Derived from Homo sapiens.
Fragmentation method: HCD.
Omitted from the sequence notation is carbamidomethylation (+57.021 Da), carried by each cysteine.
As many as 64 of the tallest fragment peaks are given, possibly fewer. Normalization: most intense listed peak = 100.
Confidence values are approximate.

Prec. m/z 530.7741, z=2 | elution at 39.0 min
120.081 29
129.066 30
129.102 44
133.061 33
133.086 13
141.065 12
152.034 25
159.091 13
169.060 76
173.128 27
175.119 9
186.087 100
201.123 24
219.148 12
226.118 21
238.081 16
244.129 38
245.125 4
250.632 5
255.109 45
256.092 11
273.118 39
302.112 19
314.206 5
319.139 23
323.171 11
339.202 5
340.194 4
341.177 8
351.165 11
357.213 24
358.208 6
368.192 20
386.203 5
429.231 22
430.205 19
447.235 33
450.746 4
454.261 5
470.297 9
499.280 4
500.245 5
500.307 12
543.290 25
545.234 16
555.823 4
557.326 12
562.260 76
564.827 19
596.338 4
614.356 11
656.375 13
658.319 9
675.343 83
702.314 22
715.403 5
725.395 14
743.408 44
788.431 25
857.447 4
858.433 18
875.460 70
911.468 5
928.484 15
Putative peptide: GQSLLDKWN (confidence 0.99)
Share of listed intensity explained: 69%
Bonds covered: 7 of 8
Protein match: Metallophosphoesterase MPPED2 (MPPED2, Q15777)
Position in protein: 193-201
Species: Homo sapiens
Precursor neutral mass: 1059.534 Da
Order not fixed by the main ion series: G1-Q2
Assignments:
m/z 133.06: y1
m/z 159.09: imm. W
m/z 169.06: b2-NH3
m/z 173.13: internal SL-CO
m/z 186.09: b2
m/z 201.12: internal SL
m/z 244.13: internal DK
m/z 245.13: a3
m/z 255.11: b3-H2O
m/z 256.09: b3-NH3
m/z 273.12: b3
m/z 302.11: y2-NH3
m/z 314.21: internal SLL
m/z 319.14: y2
m/z 357.21: internal LDK
m/z 358.21: a4
m/z 368.19: b4-H2O
m/z 386.20: b4
m/z 429.23: y7-H2O^2
m/z 430.21: y3-NH3
m/z 447.24: y3
m/z 470.30: internal LLDK
m/z 499.28: b5
m/z 543.29: internal LDKW
m/z 545.23: y4-NH3
m/z 562.26: y4
m/z 658.32: y5-NH3
m/z 675.34: y5
m/z 788.43: y6
m/z 857.45: y7-H2O
m/z 858.43: y7-NH3
m/z 875.46: y7
m/z 911.47: b8-NH3
m/z 928.48: b8